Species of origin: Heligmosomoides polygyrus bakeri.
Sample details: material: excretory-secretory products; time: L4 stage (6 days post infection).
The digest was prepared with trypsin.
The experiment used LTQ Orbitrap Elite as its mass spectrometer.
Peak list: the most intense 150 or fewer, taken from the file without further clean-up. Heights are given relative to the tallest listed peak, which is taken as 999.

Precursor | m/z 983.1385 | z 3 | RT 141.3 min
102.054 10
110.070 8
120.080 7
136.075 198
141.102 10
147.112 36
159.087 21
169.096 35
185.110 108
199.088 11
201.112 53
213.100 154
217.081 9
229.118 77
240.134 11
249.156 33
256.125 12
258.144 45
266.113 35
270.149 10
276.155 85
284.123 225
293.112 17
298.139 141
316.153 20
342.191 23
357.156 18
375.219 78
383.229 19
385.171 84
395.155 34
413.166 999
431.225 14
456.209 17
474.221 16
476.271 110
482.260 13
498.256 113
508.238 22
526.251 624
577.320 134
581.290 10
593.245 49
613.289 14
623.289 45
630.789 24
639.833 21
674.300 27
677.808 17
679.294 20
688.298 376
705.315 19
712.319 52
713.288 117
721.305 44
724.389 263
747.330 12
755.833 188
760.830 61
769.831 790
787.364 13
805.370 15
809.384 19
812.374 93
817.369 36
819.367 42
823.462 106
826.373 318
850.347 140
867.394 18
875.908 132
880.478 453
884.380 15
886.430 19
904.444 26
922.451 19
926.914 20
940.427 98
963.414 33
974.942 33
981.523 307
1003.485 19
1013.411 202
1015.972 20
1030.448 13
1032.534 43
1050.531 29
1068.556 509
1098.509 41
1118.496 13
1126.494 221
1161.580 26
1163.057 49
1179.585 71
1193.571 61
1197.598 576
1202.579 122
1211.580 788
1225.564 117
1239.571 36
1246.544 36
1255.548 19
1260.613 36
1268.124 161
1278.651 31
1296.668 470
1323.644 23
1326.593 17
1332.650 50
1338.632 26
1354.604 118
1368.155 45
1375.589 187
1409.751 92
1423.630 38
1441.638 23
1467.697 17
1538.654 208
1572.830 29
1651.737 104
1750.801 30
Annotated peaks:
mz,ion
147.112,y1 +K
276.155,y2 +E
476.271,y4 +TV
577.320,y5 +T
724.389,y6 +F
823.462,y7 +V
880.478,y8 +G
981.523,y9 +T
1068.556,y10 +S
1197.598,y11 +E
1296.668,y12 +V
1409.751,y13 +I
1163.057,y21++
1211.580,y22++ +P
1268.124,y23++ +I
1332.650,y24++ +E
1368.155,y25++ +A
284.123,b3 +DPA
413.166,b4 +E
526.251,b5 +I
809.384,b7 +PW
1118.496,b10 +GHD
1246.544,b12 +GA
1375.589,b13 +E
688.298,b13++
1538.654,b14 +Y
769.831,b14++
1651.737,b15 +I
826.373,b15++
1750.801,b16 +V
875.908,b16++
940.427,b17++ +E
258.144,y2-H2O
482.260,y9-H2O++
1179.585,y11-H2O
1278.651,y12-H2O
639.833,y12-H2O++
1202.579,y22-H2O++
1323.644,y24-H2O++
266.113,b3-H2O
395.155,b4-H2O
508.238,b5-H2O
679.294,b13-H2O++
760.830,b14-H2O++
817.369,b15-H2O++
974.942,b18-H2O++
385.171,a4
498.256,a5
141.102,internal PA-CO
169.096,internal PA
217.081,internal ES
229.118,internal VE
293.112,internal EY
298.139,internal PAE
316.153,internal VES
593.245,internal PWGHD
102.054,immonium E
110.070,immonium H
120.080,immonium F
136.075,immonium Y
First choice: DPAEIPWGHDGAEYIVESTGVFTTVEK
Confidence: confident
Next best: none
Precursor mass error: +0.5 ppm | Intensity explained: 78% | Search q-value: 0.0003 | From protein: Glyceraldehyde-3-phosphate dehydrogenase (HPBE_LOCUS4042, A0A3P7XJP6) | Observed mass: 2946.394 Da | Stretches of unproven order: D1-P2, G8-D10, G11-A12, T24-V25